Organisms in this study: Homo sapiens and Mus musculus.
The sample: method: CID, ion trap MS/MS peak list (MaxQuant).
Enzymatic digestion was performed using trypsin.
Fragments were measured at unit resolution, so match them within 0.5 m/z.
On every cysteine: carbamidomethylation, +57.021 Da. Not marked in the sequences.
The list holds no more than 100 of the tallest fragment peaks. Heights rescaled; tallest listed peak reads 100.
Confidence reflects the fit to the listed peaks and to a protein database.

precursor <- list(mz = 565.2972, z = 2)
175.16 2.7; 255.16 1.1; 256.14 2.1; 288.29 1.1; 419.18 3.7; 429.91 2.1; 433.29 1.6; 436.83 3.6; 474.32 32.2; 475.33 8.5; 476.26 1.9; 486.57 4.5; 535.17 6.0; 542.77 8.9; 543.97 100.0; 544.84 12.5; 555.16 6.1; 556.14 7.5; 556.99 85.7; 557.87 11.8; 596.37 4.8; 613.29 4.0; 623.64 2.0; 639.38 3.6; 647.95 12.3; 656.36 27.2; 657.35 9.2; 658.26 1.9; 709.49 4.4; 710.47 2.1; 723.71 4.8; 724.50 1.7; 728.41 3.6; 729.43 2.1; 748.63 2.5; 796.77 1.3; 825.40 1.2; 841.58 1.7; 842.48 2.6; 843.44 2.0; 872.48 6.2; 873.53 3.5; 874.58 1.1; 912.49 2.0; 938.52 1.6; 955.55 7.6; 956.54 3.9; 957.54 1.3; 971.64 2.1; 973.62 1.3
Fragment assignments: 175.16 (y1 +R), 474.32 (y3 +WL), 429.91 (y6²⁺ +LRD), 656.36 (b5), 842.48 (b6 +W), 728.41 (y5-NH3), 639.38 (b5-NH3), 475.33 (y3 isotope), 657.35 (b5 isotope), 729.43 (y5-NH3 isotope)
Proposed peptide: [+43.0058]-NNLRDWLR - 0.85
Modifications: carbamylation on the N-terminus; Monoisotopic mass: 1128.5788 Da; Share of listed intensity explained: 22%; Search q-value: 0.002; Observed mass: 1128.580 Da